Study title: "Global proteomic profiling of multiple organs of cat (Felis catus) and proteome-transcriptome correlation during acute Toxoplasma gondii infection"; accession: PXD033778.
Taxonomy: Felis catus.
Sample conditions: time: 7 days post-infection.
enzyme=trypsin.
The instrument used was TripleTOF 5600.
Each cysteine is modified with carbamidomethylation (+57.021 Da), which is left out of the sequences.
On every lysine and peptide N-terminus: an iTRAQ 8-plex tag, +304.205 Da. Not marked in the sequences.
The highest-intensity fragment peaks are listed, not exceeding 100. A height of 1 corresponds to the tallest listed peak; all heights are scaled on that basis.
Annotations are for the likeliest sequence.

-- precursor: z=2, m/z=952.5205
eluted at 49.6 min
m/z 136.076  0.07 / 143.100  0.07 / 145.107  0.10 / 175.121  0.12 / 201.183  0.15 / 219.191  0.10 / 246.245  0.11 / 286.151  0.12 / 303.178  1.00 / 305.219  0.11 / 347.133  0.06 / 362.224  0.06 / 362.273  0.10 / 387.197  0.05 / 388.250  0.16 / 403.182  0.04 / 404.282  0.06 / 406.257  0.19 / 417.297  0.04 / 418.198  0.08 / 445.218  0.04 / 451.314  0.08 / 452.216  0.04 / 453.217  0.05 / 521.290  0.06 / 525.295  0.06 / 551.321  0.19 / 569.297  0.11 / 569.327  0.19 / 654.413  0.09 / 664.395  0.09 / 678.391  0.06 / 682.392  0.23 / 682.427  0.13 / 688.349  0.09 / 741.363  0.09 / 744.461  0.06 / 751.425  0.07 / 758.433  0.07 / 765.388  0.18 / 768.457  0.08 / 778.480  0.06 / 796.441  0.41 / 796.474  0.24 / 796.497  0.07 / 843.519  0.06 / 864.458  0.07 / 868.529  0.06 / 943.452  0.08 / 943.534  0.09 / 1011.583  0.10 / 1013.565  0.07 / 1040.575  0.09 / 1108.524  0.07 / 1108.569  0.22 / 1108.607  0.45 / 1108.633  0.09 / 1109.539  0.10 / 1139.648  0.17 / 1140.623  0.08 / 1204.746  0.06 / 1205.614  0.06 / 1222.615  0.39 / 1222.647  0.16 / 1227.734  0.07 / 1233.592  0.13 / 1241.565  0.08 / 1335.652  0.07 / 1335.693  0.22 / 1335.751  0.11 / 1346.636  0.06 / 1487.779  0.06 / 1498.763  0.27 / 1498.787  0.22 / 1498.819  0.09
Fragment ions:
136.076: immonium Y
175.121: y1
286.151: y2-NH3
303.178: y2
406.257: b1
418.198: y3
551.321: b2-H2O
569.327: b2
654.413: a3
664.395: b3-H2O
741.363: y12-NH3++
765.388: y6
768.457: a4
796.441: b4
864.458: y7
1040.575: b6
1108.569: y9
1139.648: b7
1205.614: y10-NH3
1222.615: y10
1335.693: y11
1498.763: y12
Assignment: TYINPFVSFIDQR (prob. 60%); TYINPFVSFLDQR (prob. 35%)
Observed mass: 1903.026 Da